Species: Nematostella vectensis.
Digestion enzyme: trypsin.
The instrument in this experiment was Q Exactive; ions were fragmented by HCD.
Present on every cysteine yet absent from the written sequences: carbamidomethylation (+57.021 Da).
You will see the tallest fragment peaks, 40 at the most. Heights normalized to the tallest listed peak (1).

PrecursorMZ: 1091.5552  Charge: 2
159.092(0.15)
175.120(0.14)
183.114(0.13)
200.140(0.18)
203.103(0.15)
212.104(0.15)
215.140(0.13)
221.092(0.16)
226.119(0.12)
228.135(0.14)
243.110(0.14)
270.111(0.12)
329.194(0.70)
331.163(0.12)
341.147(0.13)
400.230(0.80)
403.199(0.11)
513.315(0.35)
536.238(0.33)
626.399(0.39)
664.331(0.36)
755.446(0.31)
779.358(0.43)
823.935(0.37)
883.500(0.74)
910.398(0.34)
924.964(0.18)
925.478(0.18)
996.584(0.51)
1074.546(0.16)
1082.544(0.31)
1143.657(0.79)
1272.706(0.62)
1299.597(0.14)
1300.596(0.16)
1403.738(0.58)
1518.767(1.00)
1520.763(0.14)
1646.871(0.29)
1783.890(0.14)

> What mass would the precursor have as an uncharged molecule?
2181.096 Da, found by subtracting 1.00728 from the m/z and multiplying the difference by 2.

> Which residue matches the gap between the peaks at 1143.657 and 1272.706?
The match is glutamate (E): gap 129.049, residue mass 129.043.

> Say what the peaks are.
175.120 = y1, 221.092 = b2, 226.119 = int(AGP), 329.194 = y3, 331.163 = int(SDK), 400.230 = y4, 403.199 = b4-H2O, 513.315 = y5, 536.238 = b5, 626.399 = y6, 664.331 = b6, 755.446 = y7, 779.358 = b7, 823.935 = y14 2+, 883.500 = y8, 910.398 = b8, 924.964 = y16 2+, 996.584 = y9, 1082.544 = p-H2O 2+, 1143.657 = y10, 1272.706 = y11, 1299.597 = b11, 1300.596 = b11 isotope, 1403.738 = y12, 1518.767 = y13, 1646.871 = y14

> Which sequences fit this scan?
YGLSDKDMEFIQELIAGPR
Confidence: 0.99